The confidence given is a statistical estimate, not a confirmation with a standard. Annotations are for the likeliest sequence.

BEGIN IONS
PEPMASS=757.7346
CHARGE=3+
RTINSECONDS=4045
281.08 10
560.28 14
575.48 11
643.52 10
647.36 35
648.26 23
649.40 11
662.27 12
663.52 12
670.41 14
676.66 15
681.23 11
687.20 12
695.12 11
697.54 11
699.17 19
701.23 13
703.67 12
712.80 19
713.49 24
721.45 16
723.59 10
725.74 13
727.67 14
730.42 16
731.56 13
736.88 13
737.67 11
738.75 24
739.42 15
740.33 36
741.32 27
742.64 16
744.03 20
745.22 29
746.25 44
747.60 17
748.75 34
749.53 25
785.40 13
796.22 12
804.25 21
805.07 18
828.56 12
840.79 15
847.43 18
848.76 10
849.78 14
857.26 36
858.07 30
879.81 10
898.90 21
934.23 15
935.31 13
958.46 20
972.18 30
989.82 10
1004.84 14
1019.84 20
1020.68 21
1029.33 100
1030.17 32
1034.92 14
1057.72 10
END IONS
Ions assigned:
y6: 560.28
y7: 647.36
y9: 847.43
y18++: 972.18
y19++: 1029.33
b5: 575.48
b11++: 662.27
b12++: 712.80
Candidate peptides:
1. TLNFVQEEYKATSISASVVGK, confident
PTMs: none
Elemental formula: C101H163N25O34
Precursor mass error: +1.1 ppm
Backbone bonds with an ion: 7 of 20
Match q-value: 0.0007
Protein match: Cell shape-determining protein MreC (mreC, Q18B04)
Organism: Clostridioides difficile
Order not fixed by the main ion series: T1-L2, F4-V5, Q6-A11, S13-I14, A16-K21

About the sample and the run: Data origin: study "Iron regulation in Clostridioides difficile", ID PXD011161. The sample was taken from Clostridioides difficile 050-P50-2011. The study examines how Clostridioides difficile adapts to iron limitation and what role the ferric uptake regulator Fur plays, using transcriptomics, proteomics and metabolomics. Wild type and a fur mutant were grown in minimal medium with low (0.2 µM) or high (15 µM) iron and harvested in exponential phase. Sample details: material: cells (cytoplasmic proteome); genotype: wild type; treatment: low iron; dose: 0.2 µM iron; time: exponential growth phase; medium: Clostridium difficile minimal medium (CDMM). Digestion: trypsin. Spectra from LTQ Orbitrap Elite, fragmentation method CID. Fragment tolerance: 0.5 m/z.